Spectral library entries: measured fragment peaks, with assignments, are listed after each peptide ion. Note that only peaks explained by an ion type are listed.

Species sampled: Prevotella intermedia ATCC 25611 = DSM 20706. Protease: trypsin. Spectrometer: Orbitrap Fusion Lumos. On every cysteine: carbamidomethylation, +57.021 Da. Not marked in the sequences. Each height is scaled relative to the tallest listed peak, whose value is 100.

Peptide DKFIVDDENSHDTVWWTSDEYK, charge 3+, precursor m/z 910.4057
110.071 20 imm(H)
120.080 17 imm(F)
129.102 100 y1-18
130.086 14 y1-17
136.075 25 imm(Y)
147.112 24 y1
159.091 19 imm(W)
226.118 61 b2-18
227.102 8 b2-17
233.164 24 int. FI-28
244.129 50 b2
245.076 8 int. DE
261.159 16 int. FI
310.176 44 y2
332.108 8 int. SDE
363.202 11 a3
373.186 37 b3-18
391.197 73 b3
421.207 20 y3-18
439.219 13 y3
476.286 10 a4
504.281 20 b4
554.245 10 y4
641.278 32 y5
708.309 8 b12(2+)
742.325 52 y6
749.825 9 b13-18(2+)
928.404 56 y7
1006.419 8 y16(2+)
1063.930 10 y17(2+)
1113.463 25 y18(2+)
1114.480 74 y8
1170.006 20 y19(2+)
1213.547 10 y9
1243.544 9 y20(2+)
1244.044 18 y20(2+) isotope
1314.595 18 y10
1429.627 17 y11
1430.627 18 y11 isotope
1566.685 9 y12
Confidence: 99%

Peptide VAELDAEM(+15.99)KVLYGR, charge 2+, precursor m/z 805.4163
143.118 30 a2
171.113 73 b2
175.119 32 y1
232.140 24 y2
300.156 69 b3
395.202 31 y3
429.199 16 int. AELD
508.289 44 y4
541.788 20 y9(2+)
599.301 17 b6
607.357 24 y5
623.843 18 y11-64(2+)
655.844 14 y11(2+)
656.345 20 y11(2+) isotope
711.357 17 y12-18(2+)
735.451 32 y6
755.884 30 y13(2+)
773.418 100 precursor-64(2+)
811.388 15 b8-64
818.489 37 y7-64
882.487 14 y7
947.531 28 y8-64
1011.529 21 y8
1018.565 43 y9-64
1082.567 26 y9
1133.597 72 y10-64
1197.595 48 y10
1246.682 25 y11-64
1310.685 23 y11
Confidence: 99%

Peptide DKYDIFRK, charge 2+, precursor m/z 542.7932
84.081 24 imm(K-17)
86.097 33 imm(L/I)
120.081 11 imm(F)
129.103 98 y1-18
130.087 10 y1-17
136.076 37 imm(Y)
147.114 21 y1
226.120 36 b2-18
227.104 6 b2-17
229.118 4 int. DI
244.131 22 b2
303.217 4 y2
379.199 4 a3
389.185 10 b3-18
407.195 12 b3
421.235 12 y6(2+)
450.286 12 y3
461.233 3 b7-17(2+)
469.744 5 b7(2+)
476.277 4 y7-18(2+)
476.768 5 y7-17(2+)
485.284 20 y7(2+)
522.222 4 b4
533.790 7 precursor-18(2+)
563.371 28 y4
678.399 51 y5
823.452 5 y6-18
824.443 6 y6-17
841.464 100 y6
Confidence: 99%

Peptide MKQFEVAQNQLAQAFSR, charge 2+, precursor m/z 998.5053
120.081 4 imm(F)
175.119 14 y1
242.132 6 b2-18
248.139 7 int. QF-28
249.124 6 int. FE-28
259.108 5 int. FE-18
260.143 26 b2
262.151 9 y2
276.134 10 int. QF
277.118 6 int. FE
370.191 7 b3-18
371.174 4 b3-17
387.167 5 int. QFE-18
388.202 34 b3
405.177 14 int. QFE
409.220 13 y3
480.257 18 y4
533.274 4 int. KQFE
535.270 6 b4
591.291 4 y5-17
608.316 13 y5
664.313 9 b5
679.353 27 y6
735.383 4 a6
763.381 8 b6
792.436 17 y7
834.418 6 b7
920.494 17 y8
932.988 5 y16(2+)
989.995 5 precursor-17(2+)
1017.512 6 y9-17
1034.537 36 y9
1145.573 10 y10-17
1162.595 43 y10
1216.607 8 y11-17
1233.632 100 y11
1315.675 5 y12-17
1332.700 48 y12
1444.722 6 y13-17
1445.717 8 y13-17 isotope
1461.742 34 y13
1591.785 5 y14-17
1608.810 40 y14
1719.849 11 y15-17
1736.869 11 y15
Confidence: 99%